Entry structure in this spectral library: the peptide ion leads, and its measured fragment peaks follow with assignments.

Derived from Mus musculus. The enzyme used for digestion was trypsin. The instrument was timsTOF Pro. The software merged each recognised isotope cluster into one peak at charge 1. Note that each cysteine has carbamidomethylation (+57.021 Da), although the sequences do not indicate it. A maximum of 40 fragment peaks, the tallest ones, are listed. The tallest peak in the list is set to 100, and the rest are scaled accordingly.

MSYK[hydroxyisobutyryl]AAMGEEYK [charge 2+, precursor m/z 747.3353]
    310.176:10 (y2)
    344.153:7
    363.168:7
    378.202:11 (internal YK[hydroxyisobutyryl])
    415.219:5
    449.243:6
    462.234:12
    467.262:5
    511.283:6
    518.261:7
    536.271:9 (internal SYK[hydroxyisobutyryl]A)
    596.275:29 (b4)
    607.262:7 (y5-H2O)
    614.291:5
    625.280:49 (y5)
    667.307:23 (b5)
    678.796:5
    681.257:5
    681.812:8 (y11^2)
    723.336:9
    730.362:9
    738.331:11 (prec-H2O^2)
    749.362:43
    756.324:25 (y6)
    827.360:65 (y7)
    861.458:9
    869.388:15 (b7)
    898.396:100 (y8)
    932.495:21
    1033.548:32
    1112.533:17 (y9)
    1164.515:16
    1184.501:5 (b10)
    1203.667:16
    1204.650:6
    1275.598:54 (y10)
    1278.640:7
    1430.715:9
    1476.702:24
    1477.759:48
Assignment confidence: 0.90

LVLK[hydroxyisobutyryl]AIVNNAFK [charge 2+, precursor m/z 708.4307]
    213.157:2 (b2)
    312.199:1
    328.219:2
    365.217:2 (y3)
    399.260:1 (internal LK[hydroxyisobutyryl]A)
    479.261:1 (y4)
    498.333:1
    512.378:3 (a4)
    540.377:4 (b4)
    545.819:3 (y9^2)
    567.379:1
    593.302:5 (y5)
    611.412:8 (b5)
    692.371:12 (y6)
    724.496:3 (b6)
    737.587:1
    805.454:12 (y7)
    876.491:28 (y8)
    963.564:2
    1052.655:1
    1061.627:2
    1090.620:6 (y9)
    1203.705:22 (y10)
    1255.762:2
    1397.830:2
    1415.856:21 (prec)
    1416.765:100
Assignment confidence: 0.90